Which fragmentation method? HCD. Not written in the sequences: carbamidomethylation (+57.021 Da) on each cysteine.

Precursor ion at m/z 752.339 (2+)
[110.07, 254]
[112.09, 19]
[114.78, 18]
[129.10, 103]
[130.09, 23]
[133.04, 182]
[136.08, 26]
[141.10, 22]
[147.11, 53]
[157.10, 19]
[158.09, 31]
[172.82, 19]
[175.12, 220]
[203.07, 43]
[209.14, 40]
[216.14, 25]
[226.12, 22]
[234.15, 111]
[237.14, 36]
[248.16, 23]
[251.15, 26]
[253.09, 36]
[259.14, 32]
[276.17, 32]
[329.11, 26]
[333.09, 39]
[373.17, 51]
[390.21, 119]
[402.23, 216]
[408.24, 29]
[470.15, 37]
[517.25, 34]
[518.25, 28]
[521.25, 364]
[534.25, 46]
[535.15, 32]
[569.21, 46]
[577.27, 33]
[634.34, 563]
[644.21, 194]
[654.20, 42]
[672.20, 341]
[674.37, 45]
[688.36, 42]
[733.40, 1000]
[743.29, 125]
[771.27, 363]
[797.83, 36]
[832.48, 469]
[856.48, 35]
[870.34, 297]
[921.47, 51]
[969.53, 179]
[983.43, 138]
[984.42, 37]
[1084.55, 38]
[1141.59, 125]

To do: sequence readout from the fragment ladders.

Since the precursor at m/z 752.339 has charge 2+, its neutral mass is 1502.663 Da.

In the y series, reading runs from the C-terminus and begins at water plus a proton (19.018):
y1 175.12: +156.10 = R
y2 276.17: +101.05 = T
y3 390.21: +114.04 = N
y4 521.25: +131.04 = M
y5 634.34: +113.09 = L/I
y6 733.40: +99.06 = V
y7 832.48: +99.08 = V
y8 969.53: +137.05 = H
y9 1084.55: +115.02 = D
Last y ion to whole peptide (MH+): 419.12 = a stretch of undetermined residues

b ladder, starting at 1.007 for a proton, read from the N-terminus:
b2 203.07: +202.06 = a gap that could be A + M, or D + S
b(n) 535.15: +332.08 = a stretch of undetermined residues
b(n) 672.20: +137.05 = H
b(n) 771.27: +99.07 = V
b(n) 870.34: +99.07 = V
b(n) 983.43: +113.09 = L/I

Across the two ladders, b 203.07 to the complement of y 1084.55: 217.06 = a gap that could be C(+57.02) + G

Combined: [202.06 Da][217.06 Da]DHVVLMNTR. These steps give only the mass of each gap. L is written for L/I.

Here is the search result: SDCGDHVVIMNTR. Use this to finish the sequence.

202.06 Da is SD, whose residues add up to 202.059.
217.06 Da is C(cam)G, whose residues add up to 217.052.
The peptide's calculated mass is 1502.661 Da.

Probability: 99%
Fragment matches: y1 (175.12), y2 (276.17), y3 (390.21), y4 (521.25), y5 (634.34), y6 (733.40), y7 (832.48), y8 (969.53), y9 (1084.55), y10 (1141.59), b2 (203.07), b5 (535.15), b6 (672.20), b7 (771.27), b8 (870.34), b9 (983.43), y1-17 (158.09), y2-17 (259.14), b6-18 (654.20), a6 (644.21), a7 (743.29), internal HV-28 (209.14), internal HV (237.14), internal DH (253.09), internal DCG (333.09), internal CGDH (470.15), immonium H (110.07), immonium R-17 (112.09), immonium C(cam) (133.04)